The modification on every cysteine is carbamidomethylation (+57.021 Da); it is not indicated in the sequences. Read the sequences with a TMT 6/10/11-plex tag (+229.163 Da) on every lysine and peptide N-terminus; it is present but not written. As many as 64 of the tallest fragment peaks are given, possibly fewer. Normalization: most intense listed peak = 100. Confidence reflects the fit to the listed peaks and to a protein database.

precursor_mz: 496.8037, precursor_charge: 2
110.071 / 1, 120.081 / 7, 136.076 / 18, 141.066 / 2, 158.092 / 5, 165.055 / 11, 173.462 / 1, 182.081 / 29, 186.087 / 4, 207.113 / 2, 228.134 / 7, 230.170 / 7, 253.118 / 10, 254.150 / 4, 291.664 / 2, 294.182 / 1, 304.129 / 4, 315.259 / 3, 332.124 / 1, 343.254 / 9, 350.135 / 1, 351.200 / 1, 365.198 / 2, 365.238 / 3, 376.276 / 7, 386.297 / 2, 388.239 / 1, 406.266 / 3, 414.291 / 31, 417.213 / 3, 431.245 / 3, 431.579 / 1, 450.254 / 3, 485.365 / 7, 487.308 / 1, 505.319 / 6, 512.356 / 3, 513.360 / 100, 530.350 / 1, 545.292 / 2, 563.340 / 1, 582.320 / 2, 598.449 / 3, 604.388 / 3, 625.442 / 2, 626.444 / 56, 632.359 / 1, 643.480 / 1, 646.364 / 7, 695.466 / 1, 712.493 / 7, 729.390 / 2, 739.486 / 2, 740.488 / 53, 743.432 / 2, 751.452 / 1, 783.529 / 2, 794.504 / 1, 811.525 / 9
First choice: IAVLNAY (0.99)
Molecular formula: C44[13C]4H78N9[15N]O12
Precursor error: +2.3 ppm
Explained intensity: 78%
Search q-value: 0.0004
From protein: UPF0728 protein C10orf53 (C10orf53, Q8N6V4)
Residues: 87-93
Observed mass: 991.593 Da
Ion assignments: 136.076 imm(Y), 158.092 int. NA-CO, 182.081 y1, 186.087 int. NA, 228.134 int. LN, 230.170 tag ion, 253.118 y2, 315.259 a1, 343.254 b1, 350.135 y3-NH3, 386.297 a2, 414.291 b2, 485.365 a3, 513.360 b3, 598.449 a4, 626.444 b4, 712.493 a5, 740.488 b5, 783.529 a6, 794.504 b6-NH3, 811.525 b6

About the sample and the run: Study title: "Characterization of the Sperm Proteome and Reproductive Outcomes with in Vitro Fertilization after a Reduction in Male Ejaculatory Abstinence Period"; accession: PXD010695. The analysed material came from Homo sapiens. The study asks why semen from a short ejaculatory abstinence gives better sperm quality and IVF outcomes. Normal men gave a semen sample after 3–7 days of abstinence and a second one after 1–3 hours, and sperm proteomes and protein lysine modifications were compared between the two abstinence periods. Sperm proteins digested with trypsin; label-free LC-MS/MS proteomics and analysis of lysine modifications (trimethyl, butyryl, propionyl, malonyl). Recorded for this sample: material: sperm from semen; clinical group: normal. Digestion enzyme: trypsin. Mass spectrometer: Orbitrap Fusion. Fragmentation method: HCD.